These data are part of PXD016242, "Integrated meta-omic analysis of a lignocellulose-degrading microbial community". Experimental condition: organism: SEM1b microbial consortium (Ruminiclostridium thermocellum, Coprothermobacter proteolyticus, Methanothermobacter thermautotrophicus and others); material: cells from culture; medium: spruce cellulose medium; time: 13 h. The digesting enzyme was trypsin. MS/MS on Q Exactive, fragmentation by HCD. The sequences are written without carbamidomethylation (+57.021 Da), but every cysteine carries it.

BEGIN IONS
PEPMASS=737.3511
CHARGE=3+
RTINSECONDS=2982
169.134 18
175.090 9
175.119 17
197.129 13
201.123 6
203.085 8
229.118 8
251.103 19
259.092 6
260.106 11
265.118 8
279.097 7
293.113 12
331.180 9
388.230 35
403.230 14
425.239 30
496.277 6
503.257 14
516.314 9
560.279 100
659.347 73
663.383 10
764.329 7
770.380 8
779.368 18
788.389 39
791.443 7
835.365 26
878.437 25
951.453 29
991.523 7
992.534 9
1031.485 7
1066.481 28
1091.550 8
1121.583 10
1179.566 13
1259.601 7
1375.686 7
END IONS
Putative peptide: AMGVEEFAPVLDYEVGDNVR - 99%
PTMs: none | Formula: C97H148N24O33S | Monoisotopic mass: 2209.0361 Da | Error: -2.1 ppm | Backbone bonds with an ion: 13 of 19 | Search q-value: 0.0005 | Source protein: Transcription termination/antitermination protein NusG (nusG, A3DIY9) | Location: 112-131 | Species: Acetivibrio thermocellus | Residues whose order the peaks leave open: A1-M2, V4-F7, P9-V10, N18-V19
Fragment annotation:
  169.13 int. PV-CO
  175.09 a2
  175.12 y1
  197.13 int. PV
  201.12 int. VE-CO
  203.09 b2
  229.12 int. VE
  251.10 int. DY-CO
  259.09 int. EE
  260.11 b3
  265.12 int. YE-CO
  279.10 int. DY
  293.11 int. YE
  388.23 y3
  425.24 int. PVLD
  503.26 y4
  560.28 y5
  659.35 y6
  764.33 b7
  770.38 y7-H2O
  788.39 y7
  835.37 b8
  951.45 y8
  1031.49 b10
  1066.48 y9
  1179.57 y10
  1259.60 b12
  1375.69 y12
Apparently also in the isolation window: LGEHNIDVLEGNEQFINAAK, charge 3, m/z 737.71; its peaks: y4 403.23, y5 516.31, y6 663.38, b7 779.37, y7 791.44, b8 878.44, b9 991.52, y10 1091.55